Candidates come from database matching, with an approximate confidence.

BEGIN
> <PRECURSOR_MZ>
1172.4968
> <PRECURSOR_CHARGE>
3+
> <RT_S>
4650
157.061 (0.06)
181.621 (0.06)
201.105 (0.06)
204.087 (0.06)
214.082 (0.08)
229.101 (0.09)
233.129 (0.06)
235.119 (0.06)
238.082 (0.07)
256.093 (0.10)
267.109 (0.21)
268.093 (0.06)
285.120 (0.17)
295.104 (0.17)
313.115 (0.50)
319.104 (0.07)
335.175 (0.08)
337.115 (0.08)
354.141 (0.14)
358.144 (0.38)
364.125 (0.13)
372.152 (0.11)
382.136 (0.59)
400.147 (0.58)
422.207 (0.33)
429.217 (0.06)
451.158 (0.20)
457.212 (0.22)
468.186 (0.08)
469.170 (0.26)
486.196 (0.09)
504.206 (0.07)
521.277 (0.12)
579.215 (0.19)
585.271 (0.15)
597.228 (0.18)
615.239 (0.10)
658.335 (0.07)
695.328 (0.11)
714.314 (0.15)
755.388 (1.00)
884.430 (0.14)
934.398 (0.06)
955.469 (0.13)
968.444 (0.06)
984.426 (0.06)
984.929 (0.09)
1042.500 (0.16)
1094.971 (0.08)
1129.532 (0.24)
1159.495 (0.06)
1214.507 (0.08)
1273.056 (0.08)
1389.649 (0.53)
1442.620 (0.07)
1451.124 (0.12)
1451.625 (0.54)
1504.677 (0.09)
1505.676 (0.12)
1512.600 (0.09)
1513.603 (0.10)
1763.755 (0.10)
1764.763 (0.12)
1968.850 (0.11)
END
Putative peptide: [Gln->pyro-Glu]-QGSGSSQPMEVQEGYGFGSDDPYSSAEPHVSGMK
Probability correct: 99%
Mods: cyclisation to pyroglutamate on the N-terminus; Calculated monoisotopic mass: 3514.4565 Da; Mass error: +3.4 ppm; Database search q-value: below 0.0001
Assigned peaks: {"335.175": "y3", "422.207": "y4", "521.277": "y5", "658.335": "y6", "755.388": "y7", "884.430": "y8", "955.469": "y9", "1042.500": "y10", "1129.532": "y11", "1389.649": "y13", "695.328": "y13^2+", "1504.677": "y14", "1763.755": "y17", "984.426": "y19^2+", "1451.124": "y27^2+", "256.093": "b3", "313.115": "b4", "400.147": "b5", "615.239": "b7", "1214.507": "y23-17^2+", "1442.620": "y27-17^2+", "238.082": "b3-18", "295.104": "b4-18", "382.136": "b5-18", "469.170": "b6-18", "597.228": "b7-18", "285.120": "a4", "372.152": "a5", "201.105": "int. PM-28", "229.101": "int. PM", "235.119": "int. PH", "358.144": "int. PME", "457.212": "int. PMEV", "585.271": "int. PMEVQ", "714.314": "int. PMEVQE", "984.929": "y19^2+ M+1", "1505.676": "y14 M+1", "1764.763": "y17 M+1"}

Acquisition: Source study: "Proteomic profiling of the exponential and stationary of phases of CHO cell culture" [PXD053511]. In terms of species, the sample is from Cricetulus griseus. Sample conditions: strain: CHO-K1GS (non-antibody producing); material: cell pellet; medium: CD FortiCHO with 4 mM L-glutamine; treatment: cycloheximide before harvest; dose: 100 µg/ml for 5 min; time: 96 h (exponential phase). Digestion was done with trypsin. The instrument was Orbitrap Eclipse, and the fragmentation method was HCD.